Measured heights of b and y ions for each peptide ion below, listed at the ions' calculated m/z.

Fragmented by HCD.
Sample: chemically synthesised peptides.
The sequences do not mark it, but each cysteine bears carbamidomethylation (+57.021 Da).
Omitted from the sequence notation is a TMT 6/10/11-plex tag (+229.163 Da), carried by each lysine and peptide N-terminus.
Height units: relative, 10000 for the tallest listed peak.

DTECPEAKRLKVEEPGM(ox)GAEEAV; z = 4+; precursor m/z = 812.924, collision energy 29
118.086: 5439 y1
189.123: 6489 y2
318.166: 526 y3
345.197: 2280 b1
446.245: 351 b2
515.941: 351 b9(3+)
575.287: 1754 b3
672.722: 351 b11(3+)
695.358: 175 b8(2+)
705.745: 526 b12(3+)
735.318: 702 b4
739.749: 877 y16(3+)
748.759: 4036 b13(3+)
773.408: 351 b9(2+)
791.773: 10000 b14(3+)
824.124: 702 b15(3+)
843.131: 3508 b16(3+)
852.440: 351 y14(2+)
892.136: 2280 y20(3+)
911.150: 3157 b18(3+)
934.829: 3684 b19(3+)
935.151: 3333 y21(3+)
961.413: 1228 b6
968.833: 1754 y22(3+)
977.844: 4211 b20(3+)
1020.858: 3508 b21(3+)
1044.537: 877 b22(3+)
1109.119: 526 y16(2+)
1187.156: 1228 b14(2+)

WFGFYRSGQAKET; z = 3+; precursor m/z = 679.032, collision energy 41
120.066: 645 y1
416.250: 10000 b1
543.790: 1774 b6(2+)
553.312: 161 y8(2+)
563.318: 3872 b2
606.366: 3386 y3
615.817: 323 b8(2+)
620.339: 7905 b3
634.843: 323 y9(2+)
677.403: 4194 y4
679.846: 806 b9(2+)
708.378: 323 y10(2+)
715.364: 323 b10(2+)
736.888: 1936 y11(2+)
767.408: 7583 b4
805.462: 645 y5
810.423: 3225 y12(2+)
862.483: 2097 y6
930.471: 3386 b5
949.515: 3386 y7
1230.626: 323 b8
1429.721: 323 b10

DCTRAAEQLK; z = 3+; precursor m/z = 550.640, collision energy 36
245.184: 200 y2(2+)
345.197: 3899 b1
376.276: 10000 y1
381.692: 3201 b4(2+)
417.210: 400 b5(2+)
452.729: 700 b6(2+)
489.360: 7202 y2
505.228: 1899 b2
517.250: 4700 b7(2+)
522.822: 500 y7(2+)
573.346: 800 y8(2+)
581.280: 3401 b8(2+)
606.275: 1400 b3
617.418: 6201 y3
637.822: 1600 b9(2+)
653.361: 6401 y9(2+)
817.498: 1400 y5
888.535: 1899 y6
1033.493: 700 b7
1161.552: 500 b8
1274.636: 300 b9